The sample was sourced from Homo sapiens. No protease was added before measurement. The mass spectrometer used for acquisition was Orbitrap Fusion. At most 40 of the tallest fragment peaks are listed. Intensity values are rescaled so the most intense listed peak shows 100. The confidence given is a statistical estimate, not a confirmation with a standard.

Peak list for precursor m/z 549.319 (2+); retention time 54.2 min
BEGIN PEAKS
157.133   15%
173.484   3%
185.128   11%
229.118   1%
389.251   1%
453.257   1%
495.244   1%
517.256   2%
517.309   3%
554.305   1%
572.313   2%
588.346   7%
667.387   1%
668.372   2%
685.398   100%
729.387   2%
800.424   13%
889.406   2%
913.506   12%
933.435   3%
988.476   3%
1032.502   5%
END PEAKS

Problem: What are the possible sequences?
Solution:
1) ALLDPAQRTL (confidence 99%)

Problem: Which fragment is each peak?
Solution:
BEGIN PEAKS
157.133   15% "a2"
173.484   3% "?"
185.128   11% "b2"
229.118   1% "internal LD"
389.251   1% "y3"
453.257   1% "internal PAQR"
495.244   1% "?"
517.256   2% "?"
517.309   3% "y4"
554.305   1% "internal PAQRT"
572.313   2% "?"
588.346   7% "y5"
667.387   1% "y6-H2O"
668.372   2% "y6-NH3"
685.398   100% "y6"
729.387   2% "?"
800.424   13% "y7"
889.406   2% "?"
913.506   12% "y8"
933.435   3% "?"
988.476   3% "?"
1032.502   5% "?"
END PEAKS

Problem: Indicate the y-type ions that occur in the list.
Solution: y3, y4, y5, y6, y7 and y8.

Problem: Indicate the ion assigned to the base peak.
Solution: m/z 685.398 corresponds to y6, i.e. the last 6 residues (PAQRTL), charge 1+.

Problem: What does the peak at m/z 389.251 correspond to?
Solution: The ion at m/z 389.251 is y3, corresponding to the last 3 residues (RTL), charge 1+.